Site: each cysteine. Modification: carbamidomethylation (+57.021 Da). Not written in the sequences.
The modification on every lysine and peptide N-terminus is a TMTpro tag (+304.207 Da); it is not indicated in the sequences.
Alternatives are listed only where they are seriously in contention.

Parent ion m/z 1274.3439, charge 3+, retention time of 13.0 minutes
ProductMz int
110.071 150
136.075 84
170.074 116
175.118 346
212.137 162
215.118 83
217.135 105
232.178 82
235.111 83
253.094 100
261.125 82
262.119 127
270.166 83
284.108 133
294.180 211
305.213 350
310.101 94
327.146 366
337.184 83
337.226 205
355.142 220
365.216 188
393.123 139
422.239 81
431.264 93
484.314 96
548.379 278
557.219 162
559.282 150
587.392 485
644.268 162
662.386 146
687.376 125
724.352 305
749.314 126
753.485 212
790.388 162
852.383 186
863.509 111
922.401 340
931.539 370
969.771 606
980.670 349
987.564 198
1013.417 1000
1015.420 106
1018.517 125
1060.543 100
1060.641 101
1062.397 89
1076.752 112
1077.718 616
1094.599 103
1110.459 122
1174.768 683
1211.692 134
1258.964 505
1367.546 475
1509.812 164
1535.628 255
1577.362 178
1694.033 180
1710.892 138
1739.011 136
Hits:
  CCVECPPCPAPPVAGPSVFLFPPKPK - probable
Calculated mass: 3820.0158 Da
Cleavages seen: 9 of 25
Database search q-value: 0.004
Source protein: Immunoglobulin heavy constant gamma 2 (IGHG2, P01859)
Species: Homo sapiens
Neutral mass: 3820.010 Da
What each peak is: internal PPV 294.180, intact tag 305.213, internal CPP 355.142, internal APPV 365.216, internal PPVAG 422.239, y2 548.379, b3 724.352, y3 980.670, b5 1013.417, y4 1077.718, b6 1110.459, y5 1174.768, b8 1367.546, b10 1535.628

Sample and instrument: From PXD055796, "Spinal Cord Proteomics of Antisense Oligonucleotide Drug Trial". Sample from Homo sapiens. Conditions of this sample: run type: fraction series; material: spinal cord tissue; extract: high-pH reversed-phase peptide fraction; fraction: 43. Digested with trypsin. The instrument in this experiment was Orbitrap Astral; ions were fragmented by HCD.